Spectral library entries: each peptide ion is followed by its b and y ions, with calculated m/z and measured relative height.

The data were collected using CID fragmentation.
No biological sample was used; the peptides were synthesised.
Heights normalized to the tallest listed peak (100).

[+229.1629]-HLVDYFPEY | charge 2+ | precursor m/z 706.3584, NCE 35
408.177 | 49 y3; 429.240 | 4 b5++; 480.313 | 1 b2; 502.774 | 7 b6++; 551.300 | 5 b7++
555.245 | 9 y4; 579.382 | 4 b3; 615.821 | 25 b8++; 694.409 | 4 b4; 857.472 | 15 b5
1004.540 | 100 b6

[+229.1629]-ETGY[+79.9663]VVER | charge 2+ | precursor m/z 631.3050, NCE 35
251.653 | 4 y4++; 304.162 | 32 y2; 359.213 | 44 b1; 403.230 | 9 y3; 460.260 | 15 b2
502.298 | 8 y4; 517.282 | 7 b3; 745.328 | 4 y5; 760.312 | 27 b4; 802.349 | 26 y6
859.380 | 60 b5; 903.397 | 66 y7; 958.448 | 76 b6; 1087.491 | 100 b7

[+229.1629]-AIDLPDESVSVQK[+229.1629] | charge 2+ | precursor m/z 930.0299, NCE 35
301.207 | 7 b1; 376.276 | 7 y1; 414.291 | 9 b2; 504.334 | 11 y2; 529.318 | 100 b3
603.403 | 5 y3; 642.402 | 30 b4; 690.435 | 16 y4; 739.455 | 2 b5; 789.503 | 6 y5
854.482 | 26 b6; 876.535 | 14 y6; 983.525 | 9 b7; 1005.578 | 32 y7; 1070.557 | 5 b8
1120.605 | 5 y8; 1169.625 | 6 b9; 1217.657 | 71 y9; 1256.657 | 4 b10; 1330.742 | 63 y10
1355.726 | 3 b11; 1445.769 | 13 y11; 1483.784 | 5 b12; 1558.853 | 6 y12

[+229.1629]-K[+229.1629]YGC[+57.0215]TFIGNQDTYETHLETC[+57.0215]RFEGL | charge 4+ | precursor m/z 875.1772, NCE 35
375.749 | 4 b2++; 391.187 | 2 y6++; 404.260 | 4 b3++; 465.234 | 2 y4; 484.275 | 7 b4++
497.901 | 2 y12+++; 534.799 | 22 b5++; 585.938 | 7 y14+++; 587.428 | 17 b1; 608.333 | 83 b6++
621.336 | 9 y5; 631.303 | 26 y10++; 664.875 | 85 b7++; 666.967 | 7 y16+++; 681.827 | 15 y11++
693.386 | 35 b8++; 723.988 | 6 y18+++; 746.348 | 19 y12++; 750.491 | 28 b2; 761.683 | 4 y19+++
781.366 | 20 y6; 792.056 | 56 b16+++; 807.513 | 11 b3; 814.437 | 30 b10++; 829.751 | 59 b17+++
844.388 | 7 y21+++; 882.414 | 37 y7; 897.732 | 4 y22+++; 906.448 | 13 b19+++; 916.739 | 2 y23+++
922.474 | 63 b12++; 935.917 | 4 y15++; 959.791 | 4 b20+++; 967.544 | 6 b4; 971.094 | 2 y24+++
999.947 | 4 y16++; 1004.006 | 31 b13++; 1011.456 | 100 y8; 1056.968 | 9 y17++; 1060.848 | 13 b22+++
1068.591 | 100 b5; 1085.479 | 26 y18++; 1103.862 | 6 b23+++; 1119.051 | 76 b15++; 1124.541 | 96 y9
1142.021 | 11 y19++; 1187.581 | 4 b16++; 1215.660 | 15 b6; 1244.123 | 2 b17++; 1261.599 | 30 y10
1266.079 | 4 y21++; 1328.744 | 11 b7; 1346.094 | 2 y22++; 1362.647 | 20 y11; 1385.765 | 4 b8
1456.137 | 2 y24++; 1491.690 | 6 y12; 1654.753 | 2 y13

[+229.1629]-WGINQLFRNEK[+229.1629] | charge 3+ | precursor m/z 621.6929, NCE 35
376.276 | 64 y1; 388.235 | 23 y4++; 416.250 | 27 b1; 461.769 | 9 y5++; 473.271 | 27 b2
505.318 | 27 y2; 518.311 | 9 y6++; 582.340 | 9 y7++; 586.355 | 50 b3; 639.362 | 18 y8++
679.880 | 18 b9++; 695.904 | 5 y9++; 700.398 | 23 b4; 724.415 | 100 y10++; 744.401 | 64 b10++
775.462 | 9 y4; 828.457 | 55 b5; 941.541 | 32 b6; 1088.609 | 9 b7

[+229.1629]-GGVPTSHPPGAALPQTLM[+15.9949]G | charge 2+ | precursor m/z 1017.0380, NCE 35
344.213 | 4 b2; 443.282 | 21 b3; 558.804 | 2 b10++; 594.322 | 2 b11++; 629.841 | 9 b12++
641.382 | 4 b5; 662.318 | 40 y6; 686.383 | 21 b13++; 696.851 | 2 y14++; 728.414 | 11 b6
775.402 | 6 y7; 798.938 | 21 b15++; 846.439 | 2 y8; 849.462 | 15 b16++; 865.473 | 100 b7
906.004 | 32 b17++; 917.476 | 4 y9; 962.526 | 4 b8; 974.498 | 4 y10; 979.522 | 32 b18++
1071.550 | 4 y11; 1116.600 | 2 b10; 1168.603 | 70 y12; 1187.637 | 9 b11; 1258.674 | 15 b12
1305.662 | 2 y13; 1371.758 | 81 b13; 1590.794 | 11 y16; 1596.870 | 2 b15